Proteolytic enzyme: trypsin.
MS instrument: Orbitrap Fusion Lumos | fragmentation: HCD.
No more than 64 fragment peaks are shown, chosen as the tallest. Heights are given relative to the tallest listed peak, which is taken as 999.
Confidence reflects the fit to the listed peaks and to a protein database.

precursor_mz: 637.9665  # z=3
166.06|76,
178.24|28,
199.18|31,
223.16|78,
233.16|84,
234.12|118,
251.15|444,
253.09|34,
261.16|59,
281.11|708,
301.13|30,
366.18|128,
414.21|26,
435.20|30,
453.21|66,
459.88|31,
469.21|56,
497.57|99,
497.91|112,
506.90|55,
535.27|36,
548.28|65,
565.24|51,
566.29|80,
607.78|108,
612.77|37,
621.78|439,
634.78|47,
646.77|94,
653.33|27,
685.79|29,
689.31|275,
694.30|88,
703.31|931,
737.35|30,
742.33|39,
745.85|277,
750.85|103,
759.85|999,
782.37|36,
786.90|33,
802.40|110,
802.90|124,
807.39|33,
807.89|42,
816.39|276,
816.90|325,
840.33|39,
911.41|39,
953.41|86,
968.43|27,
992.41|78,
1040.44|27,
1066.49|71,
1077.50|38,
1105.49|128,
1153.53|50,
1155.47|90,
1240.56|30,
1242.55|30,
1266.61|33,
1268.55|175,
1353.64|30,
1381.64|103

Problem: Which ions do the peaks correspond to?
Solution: 223.16 -> a2 | 233.16 -> IF-CO internal | 251.15 -> b2 | 253.09 -> HD internal | 261.16 -> IF internal | 281.11 -> y2 | 301.13 -> HY internal | 366.18 -> b3 | 414.21 -> HYL internal | 435.20 -> b4-H2O | 453.21 -> b4 | 548.28 -> b5-H2O | 566.29 -> b5 | 612.77 -> b11-H2O²⁺ | 621.78 -> b11²⁺ | 653.33 -> b6 | 694.30 -> b12-H2O²⁺ | 703.31 -> b12²⁺ | 750.85 -> b13-H2O²⁺ | 759.85 -> b13²⁺ | 782.37 -> b7 | 816.39 -> b14²⁺ | 816.90 -> b14²⁺ 13C | 911.41 -> b8 | 968.43 -> b9 | 1077.50 -> a10 | 1105.49 -> b10 | 1242.55 -> b11

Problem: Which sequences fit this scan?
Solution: LHDSISEEGHHYLIFD (very high)

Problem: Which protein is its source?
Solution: Calcium/calmodulin-dependent protein kinase type II subunit alpha (CAMK2A, Q9UQM7), residues 75 to 90.

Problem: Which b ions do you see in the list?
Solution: b2, b3, b4, b5, b6, b7, b8, b9, b10, b11, b12, b13 and b14.

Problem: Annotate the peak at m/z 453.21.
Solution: The ion at m/z 453.21 is b4, corresponding to the first 4 residues (LHDS), charge 1+.

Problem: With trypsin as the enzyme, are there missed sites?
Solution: There are none.